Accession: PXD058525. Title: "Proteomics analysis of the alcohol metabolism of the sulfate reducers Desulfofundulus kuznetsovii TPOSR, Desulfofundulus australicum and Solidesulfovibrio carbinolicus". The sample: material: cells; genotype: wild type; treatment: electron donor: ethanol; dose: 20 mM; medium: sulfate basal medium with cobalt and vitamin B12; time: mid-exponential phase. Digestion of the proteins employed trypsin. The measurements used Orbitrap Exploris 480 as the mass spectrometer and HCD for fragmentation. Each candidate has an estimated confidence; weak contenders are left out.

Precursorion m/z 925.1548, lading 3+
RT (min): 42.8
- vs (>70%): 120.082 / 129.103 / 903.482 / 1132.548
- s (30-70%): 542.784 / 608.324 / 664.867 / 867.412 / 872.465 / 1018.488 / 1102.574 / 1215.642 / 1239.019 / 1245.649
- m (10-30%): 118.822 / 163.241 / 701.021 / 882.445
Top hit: KSPNFNIATELLAEINDPEQTTISK, probability 90%
Modifications: none
Elemental formula: C121H197N31O43
Theoretical neutral mass: 2772.4182 Da
Explained intensity: 69%
From protein: WbqC family protein (C3Y92_20085, A0A4P6HQJ1)
Location: 93-117
Observed mass: 2772.443 Da
Ions assigned: 120.082 is imm(F), 129.103 is y1-H2O, 542.784 is b10-H2O 2+, 608.324 is b11 2+, 664.867 is b12 2+, 872.465 is b8, 903.482 is y8, 1132.548 is y10, 1215.642 is b11, 1245.649 is y11